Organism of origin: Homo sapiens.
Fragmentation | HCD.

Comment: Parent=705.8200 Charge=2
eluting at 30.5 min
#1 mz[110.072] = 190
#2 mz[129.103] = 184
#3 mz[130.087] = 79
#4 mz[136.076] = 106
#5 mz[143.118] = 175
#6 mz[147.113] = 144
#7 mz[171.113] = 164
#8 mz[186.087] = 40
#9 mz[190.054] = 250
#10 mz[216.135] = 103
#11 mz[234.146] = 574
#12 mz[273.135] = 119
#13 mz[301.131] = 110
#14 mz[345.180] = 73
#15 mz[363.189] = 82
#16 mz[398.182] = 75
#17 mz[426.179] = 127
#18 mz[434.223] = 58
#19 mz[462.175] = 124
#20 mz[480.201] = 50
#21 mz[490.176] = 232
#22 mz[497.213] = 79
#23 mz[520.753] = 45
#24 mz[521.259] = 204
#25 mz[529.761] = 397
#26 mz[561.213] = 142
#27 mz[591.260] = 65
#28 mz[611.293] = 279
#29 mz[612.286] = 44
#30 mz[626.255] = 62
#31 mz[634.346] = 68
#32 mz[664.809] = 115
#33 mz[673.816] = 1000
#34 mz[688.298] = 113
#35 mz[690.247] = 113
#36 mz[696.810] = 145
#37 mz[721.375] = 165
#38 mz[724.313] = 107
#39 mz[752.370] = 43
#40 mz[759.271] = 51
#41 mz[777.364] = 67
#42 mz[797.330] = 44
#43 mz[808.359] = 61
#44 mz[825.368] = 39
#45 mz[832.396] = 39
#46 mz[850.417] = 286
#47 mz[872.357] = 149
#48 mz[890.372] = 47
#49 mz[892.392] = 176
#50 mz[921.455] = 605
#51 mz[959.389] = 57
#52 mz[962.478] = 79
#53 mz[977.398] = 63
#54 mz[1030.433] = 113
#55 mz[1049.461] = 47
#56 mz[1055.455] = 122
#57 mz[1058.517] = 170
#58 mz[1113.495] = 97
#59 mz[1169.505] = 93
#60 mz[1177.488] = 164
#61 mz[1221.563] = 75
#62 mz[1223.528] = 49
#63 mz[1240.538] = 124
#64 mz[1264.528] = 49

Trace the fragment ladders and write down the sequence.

The precursor at m/z 705.8200, charge 2+, has a neutral mass of 1409.625 Da.

Reading from the C-terminal end, the y series starts at water plus a proton (19.018):
y1 147.113: +128.095 = K
y2 234.146: +87.033 = S
y3 363.189: +129.043 = E
y4 434.223: +71.034 = A
y5 521.259: +87.036 = S
y6 634.346: +113.087 = L/I
y7 721.375: +87.029 = S
y8 850.417: +129.042 = E
y9 921.455: +71.038 = A
y10 1058.517: +137.062 = H
Between the last y ion and the whole peptide (MH+): 352.12 = residues left unassigned

b series, N-terminal end first, starting from the mass of a proton (1.007):
b1 190.054: +189.047 = M(+15.99) with the terminal +42.01
b3 490.176: +300.122 = possibly H + Y, or N + W (order not shown)
b4 561.213: +71.037 = A
b? 890.372: +329.159 = residues left unassigned
b? 977.398: +87.026 = S
b? 1177.488: +200.090 = possibly A + E (order not shown)
b? 1264.528: +87.040 = S
Between the last b ion and the whole peptide (MH+ - H2O): 128.09 = K

Across the two ladders, b 190.054 to the complement of y 1058.517: 163.07 = Y

For the matched peptide, (ac)-M(ox)YHAESISAESK, the calculated mass is 1409.613 Da. Telling L from I takes more than these masses.

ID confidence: probable, 90%
Fragment ions:
ion	m/z
y1	147.113
y2	234.146
y3	363.189
y4	434.223
y5	521.259
y6	634.346
y7	721.375
y8	850.417
y9	921.455
y10	1058.517
y10²⁺	529.761
y11²⁺	611.293
b1	190.054
b3	490.176
b4	561.213
b7	890.372
b8	977.398
b10	1177.488
b11	1264.528
y1-H2O	129.103
y1-NH3	130.087
y2-H2O	216.135
y3-H2O	345.180
y10-H2O²⁺	520.753
b3-CH4SO	426.179
b4-CH4SO	497.213
b5-CH4SO	626.255
b6-H2O	759.271
b7-H2O	872.357
b8-H2O	959.389
b8-H2O²⁺	480.201
b9-H2O	1030.433
b10-CH4SO	1113.495
parent-CH4SO²⁺	673.816
parent-H2O²⁺	696.810
YH-CO internal	273.135
YH internal	301.131
imm H	110.072
imm Y	136.076